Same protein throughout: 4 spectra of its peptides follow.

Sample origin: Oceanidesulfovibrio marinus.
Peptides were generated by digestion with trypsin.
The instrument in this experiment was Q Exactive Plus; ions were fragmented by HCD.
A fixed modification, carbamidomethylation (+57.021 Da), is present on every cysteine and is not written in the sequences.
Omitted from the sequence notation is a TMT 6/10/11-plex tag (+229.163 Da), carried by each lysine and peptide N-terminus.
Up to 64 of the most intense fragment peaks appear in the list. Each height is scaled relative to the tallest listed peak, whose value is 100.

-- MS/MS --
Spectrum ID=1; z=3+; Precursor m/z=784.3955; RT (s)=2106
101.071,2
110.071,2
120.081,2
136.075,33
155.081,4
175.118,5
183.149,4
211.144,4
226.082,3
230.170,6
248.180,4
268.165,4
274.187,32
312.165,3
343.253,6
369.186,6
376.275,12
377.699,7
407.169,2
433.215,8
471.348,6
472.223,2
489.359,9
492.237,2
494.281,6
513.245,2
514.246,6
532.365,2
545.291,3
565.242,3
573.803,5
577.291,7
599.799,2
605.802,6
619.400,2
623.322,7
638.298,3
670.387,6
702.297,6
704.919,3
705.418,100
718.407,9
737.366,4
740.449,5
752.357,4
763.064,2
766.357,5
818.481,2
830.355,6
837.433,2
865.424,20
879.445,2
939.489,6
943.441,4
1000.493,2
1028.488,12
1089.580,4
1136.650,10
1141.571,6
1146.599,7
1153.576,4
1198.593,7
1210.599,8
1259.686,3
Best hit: TYENQYLGPLIQHEM[Oxidation]NR
P(correct): 99%
Annotated peaks: 175.118 is y1; 565.242 is y4; 702.297 is y5; 830.355 is y6; 943.441 is y7; 472.223 is y7^2+; 1153.576 is y9; 577.291 is y9^2+; 1210.599 is y10; 605.802 is y10^2+; 494.281 is b2; 623.322 is b3; 737.366 is b4; 865.424 is b5; 1028.488 is b6; 1141.571 is b7; 1198.593 is b8; 638.298 is y5-CH4SO; 766.357 is y6-CH4SO; 407.169 is y6-NH3^2+; 879.445 is y7-CH4SO; 1089.580 is y9-CH4SO; 545.291 is y9-CH4SO^2+; 1146.599 is y10-CH4SO; 573.803 is y10-CH4SO^2+; 1259.686 is y11-CH4SO; 837.433 is a5; 1000.493 is a6; 763.064 is parent-CH4SO^3+; 268.165 is int(LGP); 101.071 is Q immonium; 110.071 is H immonium; 136.075 is Y immonium; 230.170 is whole tag

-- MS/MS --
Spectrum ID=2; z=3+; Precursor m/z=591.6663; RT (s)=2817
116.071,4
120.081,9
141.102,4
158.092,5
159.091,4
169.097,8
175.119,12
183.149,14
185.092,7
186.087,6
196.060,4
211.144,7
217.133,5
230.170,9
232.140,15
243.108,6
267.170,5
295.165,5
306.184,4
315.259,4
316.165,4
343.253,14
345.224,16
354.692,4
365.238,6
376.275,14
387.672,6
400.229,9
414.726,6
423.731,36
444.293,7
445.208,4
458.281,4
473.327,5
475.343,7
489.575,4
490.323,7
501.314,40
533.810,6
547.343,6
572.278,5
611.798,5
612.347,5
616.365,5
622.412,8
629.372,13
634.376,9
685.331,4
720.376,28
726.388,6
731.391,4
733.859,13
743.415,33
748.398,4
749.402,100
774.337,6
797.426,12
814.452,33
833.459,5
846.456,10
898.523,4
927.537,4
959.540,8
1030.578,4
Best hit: IFGSDPLANQGVLGR
P(correct): 99%
Annotated peaks: 175.119 is y1; 232.140 is y2; 345.224 is y3; 444.293 is y4; 501.314 is y5; 629.372 is y6; 743.415 is y7; 814.452 is y8; 927.537 is y9; 343.253 is b1; 490.323 is b2; 547.343 is b3; 634.376 is b4; 749.402 is b5; 846.456 is b6; 959.540 is b7; 1030.578 is b8; 158.092 is y1-NH3; 612.347 is y6-NH3; 726.388 is y7-NH3; 797.426 is y8-NH3; 616.365 is b4-H2O; 731.391 is b5-H2O; 315.259 is a1; 183.149 is int(PL-CO); 186.087 is int(AN); 211.144 is int(PL); 243.108 is int(NQ); 120.081 is F immonium; 230.170 is whole tag

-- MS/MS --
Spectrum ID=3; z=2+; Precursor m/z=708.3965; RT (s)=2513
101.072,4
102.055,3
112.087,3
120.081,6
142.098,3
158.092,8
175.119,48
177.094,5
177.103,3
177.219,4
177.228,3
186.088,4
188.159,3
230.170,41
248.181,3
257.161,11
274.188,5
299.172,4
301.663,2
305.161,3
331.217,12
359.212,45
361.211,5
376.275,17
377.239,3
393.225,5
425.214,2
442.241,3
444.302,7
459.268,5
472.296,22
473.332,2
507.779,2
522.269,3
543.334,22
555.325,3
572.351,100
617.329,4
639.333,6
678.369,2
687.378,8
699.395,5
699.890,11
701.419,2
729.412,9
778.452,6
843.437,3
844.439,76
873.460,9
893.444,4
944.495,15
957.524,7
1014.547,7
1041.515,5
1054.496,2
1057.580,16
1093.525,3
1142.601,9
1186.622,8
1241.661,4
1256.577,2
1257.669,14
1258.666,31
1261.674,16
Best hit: EIAWDLGQVR
P(correct): 99%
Annotated peaks: 175.119 is y1; 274.188 is y2; 459.268 is y4; 572.351 is y5; 687.378 is y6; 873.460 is y7; 944.495 is y8; 1057.580 is y9; 359.212 is b1; 472.296 is b2; 543.334 is b3; 729.412 is b4; 844.439 is b5; 957.524 is b6; 1014.547 is b7; 1142.601 is b8; 1241.661 is b9; 158.092 is y1-NH3; 257.161 is y2-NH3; 442.241 is y4-NH3; 555.325 is y5-NH3; 331.217 is a1; 444.302 is a2; 701.419 is a4; 699.395 is parent-H2O^2+; 186.088 is int(GQ); 299.172 is int(LGQ); 101.072 is Q immonium; 102.055 is E immonium; 112.087 is R-NH3 immonium; 230.170 is whole tag
Further peaks fit a co-eluting peptide: MANAFEEAFR, 2+, precursor 707.85. Ions: 393.225 is y3; 522.269 is y4; 617.329 is b4; 893.444 is b6; 1054.496 is y9; 1093.525 is b8

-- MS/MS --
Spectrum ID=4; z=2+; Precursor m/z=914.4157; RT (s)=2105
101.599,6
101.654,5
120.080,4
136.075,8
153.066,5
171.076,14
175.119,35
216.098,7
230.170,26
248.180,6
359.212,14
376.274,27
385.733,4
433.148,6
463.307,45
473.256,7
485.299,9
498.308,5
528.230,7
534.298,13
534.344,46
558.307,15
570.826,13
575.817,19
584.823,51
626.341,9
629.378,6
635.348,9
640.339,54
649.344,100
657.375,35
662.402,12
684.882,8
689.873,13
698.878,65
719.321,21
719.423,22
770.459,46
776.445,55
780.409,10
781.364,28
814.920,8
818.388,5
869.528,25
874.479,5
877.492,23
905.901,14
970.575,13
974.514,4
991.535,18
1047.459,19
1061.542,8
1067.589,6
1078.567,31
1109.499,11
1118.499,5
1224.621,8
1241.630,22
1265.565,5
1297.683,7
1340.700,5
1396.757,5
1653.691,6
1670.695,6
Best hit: ENMDVNDAFLCDR
P(correct): 99%
Annotated peaks: 175.119 is y1; 781.364 is y6; 1109.499 is y9; 359.212 is b1; 473.256 is b2; 719.321 is b4; 818.388 is b5; 1047.459 is b7; 1118.499 is b8; 1265.565 is b9; 1653.691 is b12; 433.148 is y3-NH3; 905.901 is parent-NH3^2+; 120.080 is F immonium; 230.170 is whole tag

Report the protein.
NADH-quinone oxidoreductase (nuoG, A0ABX6NFY8).

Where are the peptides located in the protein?
TYENQYLGPLIQHEMNR (132-148), ENMDVNDAFLCDR (250-262), EIAWDLGQVR (361-370), IFGSDPLANQGVLGR (735-749).

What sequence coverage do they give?
Coverage = 55/850 residues = 6%.